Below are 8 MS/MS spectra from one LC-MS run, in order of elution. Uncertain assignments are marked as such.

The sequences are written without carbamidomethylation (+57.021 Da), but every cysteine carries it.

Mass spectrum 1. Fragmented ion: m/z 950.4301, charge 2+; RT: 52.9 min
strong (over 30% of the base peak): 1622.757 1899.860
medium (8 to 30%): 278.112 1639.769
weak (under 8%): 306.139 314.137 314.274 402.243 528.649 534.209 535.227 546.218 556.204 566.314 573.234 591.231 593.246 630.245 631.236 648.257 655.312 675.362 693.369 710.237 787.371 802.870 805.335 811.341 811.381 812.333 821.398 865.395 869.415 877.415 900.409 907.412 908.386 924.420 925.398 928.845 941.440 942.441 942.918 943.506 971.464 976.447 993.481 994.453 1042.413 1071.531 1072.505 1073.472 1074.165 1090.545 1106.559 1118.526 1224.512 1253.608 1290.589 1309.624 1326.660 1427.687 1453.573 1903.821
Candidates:
* YNPDTGYLN(-17.03)GEQYNIR (25%)
* YNPDTGYLNGEQ(-17.03)YNIR (5%)
Peak labels (best match):
b2 278.11
int(PDT) 314.14
y3 402.24
b5-H2O 573.23
b5 591.23
b6-H2O 630.25
b6-NH3 631.24
b6 648.26
y11++ 655.31
y5 693.37
y14-H2O++ 802.87
b7 811.34
b8 924.42
precursor-H2O++ 941.44
y8 976.45
y9-H2O 1071.53
y9-NH3 1072.51
y11 1309.62
y14 1622.76
precursor 1899.86

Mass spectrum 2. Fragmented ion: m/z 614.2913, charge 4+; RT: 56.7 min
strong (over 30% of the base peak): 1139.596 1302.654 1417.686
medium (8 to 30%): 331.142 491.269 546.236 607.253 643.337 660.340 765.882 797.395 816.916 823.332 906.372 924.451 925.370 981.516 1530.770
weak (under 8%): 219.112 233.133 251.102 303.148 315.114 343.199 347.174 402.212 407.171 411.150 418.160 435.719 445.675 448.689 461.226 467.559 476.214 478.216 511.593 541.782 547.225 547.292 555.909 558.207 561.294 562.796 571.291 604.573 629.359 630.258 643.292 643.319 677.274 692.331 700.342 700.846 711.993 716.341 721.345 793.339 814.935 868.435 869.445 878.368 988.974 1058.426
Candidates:
* AGMAFESETIDYGTIAHNADGKR (99%)
Mods: none
Backbone bonds with an ion: 13 of 22
Peak labels:
int(AF) 219.11
a4 303.15
b4 331.14
int(GTIA) 343.20
int(GMAF) 407.17
b5 478.22
y9++ 491.27
y10++ 541.78
y11-H2O++ 561.29
b6 607.25
y6-NH3 643.32
y6 660.34
y13-H2O++ 700.34
y13-H2O++ isotope 700.85
y14++ 765.88
y7 797.40
b8 823.33
y8 868.44
b9-H2O 906.37
y17++ 924.45
y9 981.52
y18++ 988.97
y11 1139.60
y12 1302.65
y13 1417.69
y14 1530.77

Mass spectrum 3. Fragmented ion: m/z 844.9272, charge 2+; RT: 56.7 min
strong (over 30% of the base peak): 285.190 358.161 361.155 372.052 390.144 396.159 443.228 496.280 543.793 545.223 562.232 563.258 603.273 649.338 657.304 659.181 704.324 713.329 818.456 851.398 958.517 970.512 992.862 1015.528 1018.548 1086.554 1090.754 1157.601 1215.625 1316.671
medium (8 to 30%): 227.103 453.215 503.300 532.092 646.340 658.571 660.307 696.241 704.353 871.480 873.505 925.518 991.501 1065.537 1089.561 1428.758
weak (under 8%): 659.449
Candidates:
* CTVIEAGPCVVTQVR (65%)
Peak labels:
b3 361.16
y4 503.30
y10++ 543.79
b5 603.27
b7-H2O 713.33
y8 958.52
y9 1015.53
y10 1086.55
y11 1215.63

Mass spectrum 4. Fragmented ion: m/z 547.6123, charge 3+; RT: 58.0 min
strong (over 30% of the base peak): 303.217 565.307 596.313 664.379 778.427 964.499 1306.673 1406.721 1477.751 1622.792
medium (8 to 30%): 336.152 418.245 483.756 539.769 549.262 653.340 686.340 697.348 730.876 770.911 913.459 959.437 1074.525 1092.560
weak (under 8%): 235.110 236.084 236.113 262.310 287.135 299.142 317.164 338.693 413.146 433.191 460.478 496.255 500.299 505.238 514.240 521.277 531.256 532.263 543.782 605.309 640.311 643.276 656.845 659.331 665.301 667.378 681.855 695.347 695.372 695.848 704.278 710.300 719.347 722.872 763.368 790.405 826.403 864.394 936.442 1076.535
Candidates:
* YATNVQWNVFDKR (99%)
Mods: none
Backbone bonds with an ion: 11 of 12
Peak labels:
b2 235.11
int(ATN) 287.14
y2 303.22
b3 336.15
y3 418.25
b5-H2O 531.26
b5 549.26
y4 565.31
y9++ 596.31
y10++ 653.34
y5 664.38
y11-NH3++ 695.35
y11-NH3++ isotope 695.85
y12-NH3++ 730.88
y6 778.43
b8-H2O 959.44
y7 964.50
b9 1076.54
y8 1092.56
y11 1406.72
y12 1477.75

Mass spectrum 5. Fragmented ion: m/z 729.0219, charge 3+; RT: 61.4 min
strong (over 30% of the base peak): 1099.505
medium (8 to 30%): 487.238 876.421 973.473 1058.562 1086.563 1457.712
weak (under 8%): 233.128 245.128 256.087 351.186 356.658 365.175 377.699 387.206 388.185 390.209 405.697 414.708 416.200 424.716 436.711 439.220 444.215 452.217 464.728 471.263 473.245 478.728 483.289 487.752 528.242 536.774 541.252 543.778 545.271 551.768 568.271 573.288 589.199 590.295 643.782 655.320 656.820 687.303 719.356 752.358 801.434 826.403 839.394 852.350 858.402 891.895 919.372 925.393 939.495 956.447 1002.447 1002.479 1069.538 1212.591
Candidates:
* TANKNEAFPIPYSEFNNTK (90%)
Mods: none
Backbone bonds with an ion: 7 of 18
Peak labels:
int(FP) 245.13
b7++ 365.18
int(PIPY) 471.26
b9-NH3++ 478.73
b9++ 487.24
y9-H2O++ 541.25
b10++ 543.78
y11++ 655.32
y6 752.36
y7 839.39
b8-H2O 858.40
b8 876.42
b9-NH3 956.45
b9 973.47
y8 1002.45
a10 1058.56
b10-NH3 1069.54
b10 1086.56
y9 1099.51
y10 1212.59

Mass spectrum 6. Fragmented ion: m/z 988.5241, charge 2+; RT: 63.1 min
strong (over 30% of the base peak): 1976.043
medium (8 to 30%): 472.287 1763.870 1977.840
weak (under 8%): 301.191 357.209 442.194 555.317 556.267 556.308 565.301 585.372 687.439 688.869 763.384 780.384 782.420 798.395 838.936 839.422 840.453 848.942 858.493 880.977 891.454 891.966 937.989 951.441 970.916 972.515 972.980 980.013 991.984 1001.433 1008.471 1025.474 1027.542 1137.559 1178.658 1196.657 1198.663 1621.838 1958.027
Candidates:
* LVSGPESQPE(-18.01)IGNTLPLSR (15%)
* LVSGPESQPEIGNT(-18.01)LPLSR (15%)
Peak labels (best match):
b4 357.21
int(PESQ) 442.19
y4 472.29
b6-H2O 565.30
y5 585.37
y13-NH3++ 688.87
b8-H2O 780.38
b8 798.40
y16++ 838.94
y8-NH3 840.45
precursor-NH3++ 980.01
y11 1178.66
y17 1763.87
precursor 1976.04

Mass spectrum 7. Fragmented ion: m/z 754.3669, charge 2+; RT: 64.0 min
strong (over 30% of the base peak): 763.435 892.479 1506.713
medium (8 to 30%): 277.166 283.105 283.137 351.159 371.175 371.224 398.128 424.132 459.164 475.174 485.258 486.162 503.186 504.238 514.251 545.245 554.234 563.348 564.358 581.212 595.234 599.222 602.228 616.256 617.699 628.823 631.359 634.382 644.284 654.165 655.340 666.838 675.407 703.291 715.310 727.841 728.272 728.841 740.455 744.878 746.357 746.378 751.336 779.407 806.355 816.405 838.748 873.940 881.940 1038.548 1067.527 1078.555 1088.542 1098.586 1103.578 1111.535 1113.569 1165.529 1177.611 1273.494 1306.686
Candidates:
* NSEGN(+0.98)LEEAGLFVK (65%)
* N(+0.98)SEGNLEEAGLFVK (10%)
Peak labels (best match):
y5 563.35
b6 616.26
b7-NH3 728.27
y7 763.44
y8 892.48
y11 1177.61

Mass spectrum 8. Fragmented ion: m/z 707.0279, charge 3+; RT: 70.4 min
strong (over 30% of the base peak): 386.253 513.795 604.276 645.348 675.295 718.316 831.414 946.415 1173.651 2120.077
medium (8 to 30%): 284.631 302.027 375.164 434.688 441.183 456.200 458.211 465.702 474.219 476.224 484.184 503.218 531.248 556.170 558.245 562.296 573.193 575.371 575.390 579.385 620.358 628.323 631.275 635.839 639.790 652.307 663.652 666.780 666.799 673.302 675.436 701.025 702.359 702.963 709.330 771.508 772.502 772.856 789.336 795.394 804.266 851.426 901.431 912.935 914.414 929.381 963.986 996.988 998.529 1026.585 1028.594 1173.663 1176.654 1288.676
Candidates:
* KDMQTNLDFGT(-18.01)DPVITTLK (25%)
* KDMQTNLDFGTD(-18.01)PVITTLK (15%)
Peak labels (best match):
b3 375.16
y7++ 386.25
y10++ 513.80
y5 575.37
b5 604.28
y12-H2O++ 635.84
precursor-H2O+++ 701.03
b6 718.32
y7 771.51
b14++ 772.86
b7 831.41
b8 946.42
y10 1026.59
y11 1173.65
y12 1288.68

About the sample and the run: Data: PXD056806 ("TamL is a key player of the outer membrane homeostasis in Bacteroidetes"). Sample source (organism): Flavobacterium johnsoniae. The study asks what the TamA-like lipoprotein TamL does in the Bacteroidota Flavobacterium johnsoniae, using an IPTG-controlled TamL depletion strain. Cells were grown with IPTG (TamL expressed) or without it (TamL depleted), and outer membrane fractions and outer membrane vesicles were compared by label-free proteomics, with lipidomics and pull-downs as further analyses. Recorded for this sample: medium: CYE medium. Cleaved with trypsin. Instrument for these spectra: timsTOF Pro.